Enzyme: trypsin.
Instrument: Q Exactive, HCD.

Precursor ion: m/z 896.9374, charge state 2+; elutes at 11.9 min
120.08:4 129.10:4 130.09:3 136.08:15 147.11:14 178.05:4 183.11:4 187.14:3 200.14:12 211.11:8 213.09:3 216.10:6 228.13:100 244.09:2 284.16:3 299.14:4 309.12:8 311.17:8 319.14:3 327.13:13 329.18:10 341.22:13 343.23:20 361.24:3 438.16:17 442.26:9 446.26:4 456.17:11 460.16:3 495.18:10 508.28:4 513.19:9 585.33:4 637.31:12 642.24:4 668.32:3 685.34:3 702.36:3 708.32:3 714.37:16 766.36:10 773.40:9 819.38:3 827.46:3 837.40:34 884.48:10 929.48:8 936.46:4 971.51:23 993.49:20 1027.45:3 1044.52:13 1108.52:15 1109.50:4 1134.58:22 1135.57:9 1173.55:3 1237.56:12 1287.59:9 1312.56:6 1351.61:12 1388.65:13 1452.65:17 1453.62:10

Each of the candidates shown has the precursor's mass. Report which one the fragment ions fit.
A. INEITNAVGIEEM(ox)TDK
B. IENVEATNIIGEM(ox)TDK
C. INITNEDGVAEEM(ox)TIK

INITNEDGVAEEM(ox)TIK, choice C. Matches among the b and y ions: 4 for A, 1 for B and 16 for C.

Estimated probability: 99%
Assignments:
| m/z | ion |
|---|---|
| 129.10 | y1-H2O |
| 130.09 | y1-NH3 |
| 147.11 | y1 |
| 200.14 | a2 |
| 211.11 | b2-NH3 |
| 216.10 | TN internal |
| 228.13 | b2 |
| 244.09 | NE internal |
| 311.17 | NIT-H2O internal |
| 329.18 | NIT internal |
| 341.22 | b3 |
| 343.23 | y3-H2O |
| 361.24 | y3 |
| 442.26 | b4 |
| 460.16 | TNED internal |
| 508.28 | y4 |
| 637.31 | y5 |
| 668.32 | b6-NH3 |
| 685.34 | b6 |
| 702.36 | y6-CH4SO |
| 766.36 | y6 |
| 773.40 | y7-CH4SO |
| 819.38 | y7-H2O |
| 837.40 | y7 |
| 936.46 | y8 |
| 993.49 | y9 |
| 1044.52 | y10-CH4SO |
| 1108.52 | y10 |
| 1237.56 | y11 |
| 1351.61 | y12 |
| 1388.65 | y13-CH4SO |
| 1452.65 | y13 |